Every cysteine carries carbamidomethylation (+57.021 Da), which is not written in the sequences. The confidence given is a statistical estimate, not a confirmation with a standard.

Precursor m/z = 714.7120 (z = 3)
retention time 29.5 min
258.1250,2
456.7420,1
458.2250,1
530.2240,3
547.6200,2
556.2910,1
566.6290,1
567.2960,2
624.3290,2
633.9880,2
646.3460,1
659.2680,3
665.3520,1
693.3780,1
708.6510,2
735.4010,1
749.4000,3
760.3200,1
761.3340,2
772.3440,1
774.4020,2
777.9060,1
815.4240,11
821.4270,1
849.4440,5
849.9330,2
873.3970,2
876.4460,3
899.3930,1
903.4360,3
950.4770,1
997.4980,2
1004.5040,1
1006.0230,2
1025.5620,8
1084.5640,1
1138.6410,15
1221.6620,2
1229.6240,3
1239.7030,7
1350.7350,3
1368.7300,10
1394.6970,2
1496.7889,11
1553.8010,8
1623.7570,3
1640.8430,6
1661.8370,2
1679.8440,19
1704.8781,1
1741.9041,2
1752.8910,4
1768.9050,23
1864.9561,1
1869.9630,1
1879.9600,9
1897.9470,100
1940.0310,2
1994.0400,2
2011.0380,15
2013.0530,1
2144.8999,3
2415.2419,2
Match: HAPIHTSAPLLTEQGSGAEIL [0.99]
PTMs: none
Chemical formula: C94H152N26O31
Precursor error: +1.2 ppm
Matched intensity: 80%
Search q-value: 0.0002
Species: Phytophthora nicotianae
Specificity: one end was not made by the enzyme
Order not fixed by the main ion series: H1-H5, T6-A8
Explained peaks:
- 1897.9470: b19
- 1768.9050: b18
- 1679.8440: b17-18
- 2011.0380: b20
- 1138.6410: b11
- 1496.7889: b14
- 815.4240: b8
- 1368.7300: b13
- 1879.9600: b19-18
- 1553.8010: b15
- 1025.5620: b10
- 1239.7030: b12
- 1640.8430: b16
- 849.4440: b17^2
- 903.4360: y9
- 1350.7350: b13-18
- 876.4460: b18-17^2
- 774.4020: y8
- 1006.0230: b20^2
- 1221.6620: b12-18
- 997.4980: b20-17^2
- 1004.5040: y10
- 556.2910: b5
- 646.3460: y7
- 1869.9630: a19
- 456.7420: b9^2

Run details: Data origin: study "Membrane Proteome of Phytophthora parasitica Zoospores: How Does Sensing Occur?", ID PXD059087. Derived from Phytophthora nicotianae. The study asks which membrane proteins of Phytophthora parasitica zoospores could mediate environmental sensing, and whether they are polarized between flagella and cell body. Flagella and cell bodies were separated by vortexing, enriched for membrane proteins, gel-fractionated into bands and analysed by label-free LC-MS/MS in four biological replicates per fraction. Sample details: material: zoospore flagella membrane fraction; time: zoospore stage; medium: V8 liquid medium, then 2% water agar for 7 days, zoospores released in water; extract: membrane-enriched (Mem-PER), SDS-PAGE gel band in-gel tryptic digest. Protein cleavage by trypsin. Data acquired on timsTOF Pro.